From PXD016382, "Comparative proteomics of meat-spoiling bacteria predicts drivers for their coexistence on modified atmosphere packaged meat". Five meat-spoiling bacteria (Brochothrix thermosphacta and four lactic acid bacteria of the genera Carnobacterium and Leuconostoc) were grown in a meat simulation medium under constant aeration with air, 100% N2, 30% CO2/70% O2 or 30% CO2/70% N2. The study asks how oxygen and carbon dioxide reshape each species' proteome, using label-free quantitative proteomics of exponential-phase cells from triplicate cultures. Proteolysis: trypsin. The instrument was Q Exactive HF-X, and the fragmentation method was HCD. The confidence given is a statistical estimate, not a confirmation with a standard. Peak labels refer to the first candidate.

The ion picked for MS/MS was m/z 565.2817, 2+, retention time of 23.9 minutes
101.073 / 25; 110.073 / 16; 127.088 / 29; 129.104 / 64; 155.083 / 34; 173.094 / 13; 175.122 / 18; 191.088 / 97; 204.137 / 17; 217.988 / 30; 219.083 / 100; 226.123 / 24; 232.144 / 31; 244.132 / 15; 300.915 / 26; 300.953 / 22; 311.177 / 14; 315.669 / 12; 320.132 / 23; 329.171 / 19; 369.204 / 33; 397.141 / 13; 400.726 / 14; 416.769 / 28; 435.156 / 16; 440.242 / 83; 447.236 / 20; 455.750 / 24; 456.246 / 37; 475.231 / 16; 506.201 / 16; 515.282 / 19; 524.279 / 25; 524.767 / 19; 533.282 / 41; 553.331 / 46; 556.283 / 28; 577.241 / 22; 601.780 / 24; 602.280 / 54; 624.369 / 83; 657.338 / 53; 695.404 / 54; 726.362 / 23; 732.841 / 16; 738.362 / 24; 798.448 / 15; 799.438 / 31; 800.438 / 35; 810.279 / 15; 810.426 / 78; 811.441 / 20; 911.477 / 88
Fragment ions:
b2+: 219.083
a2+: 191.088
y9+: 911.477
y4+: 440.242
y6+: 624.369
y8+: 810.426
y7+: 695.404
y5+: 553.331
prec-CH4SO++: 533.282
y9++: 456.246
b2-CH4SO+: 155.083
y3+: 369.204
y2+: 232.144
prec-H2O++: 556.283
b3+: 320.132
b6+: 577.241
y9-H2O++: 447.236
y1+: 175.122
Imm-H: 110.073
b5+: 506.201
b4+: 435.156
int. AT: 173.094
Ranked matches: {"M(ox)ATDAAIAHGR": "99%"}
Modifications: oxidation on M1 | Elemental formula: C45H76N16O16S | Precursor error: +12.6 ppm | Matched intensity: 56% | Bonds covered: 9 of 10 | Measured neutral mass: 1128.549 Da | Stretches of unproven order: M1-A2